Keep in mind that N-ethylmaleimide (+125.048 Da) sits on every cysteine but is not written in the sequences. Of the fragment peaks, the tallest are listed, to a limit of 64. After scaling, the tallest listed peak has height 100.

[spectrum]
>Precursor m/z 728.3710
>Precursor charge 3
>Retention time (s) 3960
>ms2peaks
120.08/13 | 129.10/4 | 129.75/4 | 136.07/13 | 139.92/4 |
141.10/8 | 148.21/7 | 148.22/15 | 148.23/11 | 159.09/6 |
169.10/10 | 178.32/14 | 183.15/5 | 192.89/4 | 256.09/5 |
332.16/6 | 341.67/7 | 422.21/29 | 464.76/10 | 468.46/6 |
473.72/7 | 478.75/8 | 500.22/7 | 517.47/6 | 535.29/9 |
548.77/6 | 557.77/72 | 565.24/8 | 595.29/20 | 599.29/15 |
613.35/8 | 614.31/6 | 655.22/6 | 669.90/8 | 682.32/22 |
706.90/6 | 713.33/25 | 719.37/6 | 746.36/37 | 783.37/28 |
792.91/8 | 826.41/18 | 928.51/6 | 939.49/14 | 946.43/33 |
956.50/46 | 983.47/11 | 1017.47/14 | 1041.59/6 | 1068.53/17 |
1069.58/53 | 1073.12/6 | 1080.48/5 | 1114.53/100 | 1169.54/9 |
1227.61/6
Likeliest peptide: YGHAAVFPLLPAYTSPEHGR (secure)
Formula: C102H147N27O27
Precursor error: -2.2 ppm
Share of listed intensity explained: 69%
Backbone bonds with an ion: 10 of 19
Observed mass: 2182.091 Da
Fragment ions: immonium F = 120.08 | immonium Y = 136.07 | internal PA-CO = 141.10 | internal PA = 169.10 | internal PAY = 332.16 | y6++ = 341.67 | b8++ = 422.21 | y8++ = 473.72 | b9++ = 478.75 | b10++ = 535.29 | y10-H2O++ = 548.77 | y10++ = 557.77 | y5 = 595.29 | b6 = 599.29 | y11++ = 614.31 | y6 = 682.32 | b7 = 746.36 | y7 = 783.37 | y14++ = 792.91 | y8 = 946.43 | b9 = 956.50 | y9 = 1017.47 | a10 = 1041.59 | b10 = 1069.58 | y10 = 1114.53 | y11 = 1227.61

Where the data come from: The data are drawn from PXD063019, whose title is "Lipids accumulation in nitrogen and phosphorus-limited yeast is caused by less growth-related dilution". The study's record names Yarrowia lipolytica and Rhodotorula toruloides. Experimental condition: strain: IFO0880; material: cells; method: label-free data-dependent acquisition, Orbitrap Fusion Lumos. The digesting enzyme was trypsin. These are HCD spectra.